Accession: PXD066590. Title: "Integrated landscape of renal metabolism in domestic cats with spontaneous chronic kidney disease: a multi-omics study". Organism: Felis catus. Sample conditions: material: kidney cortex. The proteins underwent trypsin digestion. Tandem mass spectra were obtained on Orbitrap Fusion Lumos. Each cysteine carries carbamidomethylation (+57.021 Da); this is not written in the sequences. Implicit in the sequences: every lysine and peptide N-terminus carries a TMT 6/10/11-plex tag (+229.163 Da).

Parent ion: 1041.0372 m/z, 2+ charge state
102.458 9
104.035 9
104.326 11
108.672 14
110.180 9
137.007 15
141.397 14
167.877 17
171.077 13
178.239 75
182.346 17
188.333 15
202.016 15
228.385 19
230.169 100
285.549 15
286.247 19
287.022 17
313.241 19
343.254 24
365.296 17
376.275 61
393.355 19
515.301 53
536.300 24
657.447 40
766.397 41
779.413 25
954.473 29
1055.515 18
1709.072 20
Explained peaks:
  376.28 y1
  536.30 y2
  766.40 y4
  343.25 b1
  515.30 b3
  954.47 b6
  1055.52 b7
  230.17 whole tag
Rank 1: IGDEYFTFITECK
Match confidence: near certain
Mods: only the fixed ones
Chemical formula: C90[13C]8H147N17[15N]2O28S
Calculated mass: 2080.0593 Da
Explained intensity: 44%
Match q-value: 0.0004
Order taken from the database: G2-D3, E4-F6, F8-I9, T10-E11